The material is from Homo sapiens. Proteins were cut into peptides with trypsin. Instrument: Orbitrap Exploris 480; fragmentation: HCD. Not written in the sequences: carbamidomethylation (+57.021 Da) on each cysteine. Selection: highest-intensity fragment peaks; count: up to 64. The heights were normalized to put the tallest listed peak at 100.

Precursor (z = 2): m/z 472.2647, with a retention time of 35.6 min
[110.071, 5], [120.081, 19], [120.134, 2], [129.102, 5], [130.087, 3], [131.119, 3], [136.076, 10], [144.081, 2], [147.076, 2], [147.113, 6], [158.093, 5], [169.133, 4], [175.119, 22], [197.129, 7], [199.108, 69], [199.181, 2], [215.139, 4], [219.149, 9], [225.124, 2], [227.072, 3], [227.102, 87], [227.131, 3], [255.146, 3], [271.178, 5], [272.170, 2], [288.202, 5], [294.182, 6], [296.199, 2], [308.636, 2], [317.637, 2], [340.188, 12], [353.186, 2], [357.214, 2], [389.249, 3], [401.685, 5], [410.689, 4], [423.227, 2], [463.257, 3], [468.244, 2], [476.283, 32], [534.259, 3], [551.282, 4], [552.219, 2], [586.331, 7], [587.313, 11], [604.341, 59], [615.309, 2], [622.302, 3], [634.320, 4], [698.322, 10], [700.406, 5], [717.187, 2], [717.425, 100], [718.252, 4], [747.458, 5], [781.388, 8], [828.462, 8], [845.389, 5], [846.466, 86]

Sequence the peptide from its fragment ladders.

In neutral form, the 2+ precursor at m/z 472.2647 has a mass of 942.515 Da.

Starting from water plus a proton (19.018), the y series reads from the C-terminus:
y1 175.119: +156.101 = R
y2 288.202: +113.083 = L/I
y3 389.249: +101.047 = T
y4 476.283: +87.034 = S
y5 604.341: +128.058 = Q
y6 717.425: +113.084 = L/I
y7 846.466: +129.041 = E
Delta (MH+ - last y): 97.06 = P

The b-ion series, read from the N-terminus, with a start of 1.007 (one proton):
b2 227.102: +226.095 = a gap, perhaps E + P
b3 340.188: +113.086 = L/I
b4 468.244: +128.056 = Q

The sequence assigned to this spectrum is PEIQSTLR, and its computed mass is 942.513 Da. Note that the steps do not separate L from I.

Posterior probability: 99%
Fragment matches: 158.093 -> y1-17, 175.119 -> y1, 197.129 -> int TL-18, 199.108 -> a2, 215.139 -> int TL, 227.102 -> b2, 271.178 -> y2-17, 288.202 -> y2, 340.188 -> b3, 389.249 -> y3, 463.257 -> prec-18^2+, 468.244 -> b4, 476.283 -> y4, 586.331 -> y5-18, 587.313 -> y5-17, 604.341 -> y5, 717.425 -> y6, 828.462 -> y7-18, 846.466 -> y7